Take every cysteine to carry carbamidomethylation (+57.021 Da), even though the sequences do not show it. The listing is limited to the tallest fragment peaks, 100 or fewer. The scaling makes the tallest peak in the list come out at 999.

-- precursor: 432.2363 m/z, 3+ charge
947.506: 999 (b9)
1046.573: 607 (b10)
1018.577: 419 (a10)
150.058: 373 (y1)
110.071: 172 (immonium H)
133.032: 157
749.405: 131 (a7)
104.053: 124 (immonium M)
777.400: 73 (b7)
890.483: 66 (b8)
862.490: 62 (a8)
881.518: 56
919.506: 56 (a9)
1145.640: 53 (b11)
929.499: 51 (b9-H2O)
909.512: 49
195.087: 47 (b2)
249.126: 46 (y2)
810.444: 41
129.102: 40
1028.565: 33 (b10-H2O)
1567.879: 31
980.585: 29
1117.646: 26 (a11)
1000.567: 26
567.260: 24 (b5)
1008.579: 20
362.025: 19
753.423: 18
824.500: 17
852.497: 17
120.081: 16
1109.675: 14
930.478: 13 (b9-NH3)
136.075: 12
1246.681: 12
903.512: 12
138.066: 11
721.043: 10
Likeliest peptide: HGSERPIIGVVM (confidence 99%)
Elemental formula: C56H95N17O16S
Intensity explained: 85%
Bond coverage: 7 of 11
Protein: Gamma-glutamyl hydrolase (Ggh, Q9Z0L8)
Protein positions: 29-40
Observed mass: 1293.687 Da
Residues whose order the peaks leave open: H1-G2, S3-R5, P6-I7

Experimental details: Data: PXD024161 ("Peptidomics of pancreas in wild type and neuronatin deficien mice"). Sample species: Mus musculus. The sample: material: pancreas; extract: peptides, guanidine HCl extraction and solid phase extraction, reduced and alkylated. Was there a digestion step? No, the peptides were measured without protease treatment. Instrument = Q Exactive.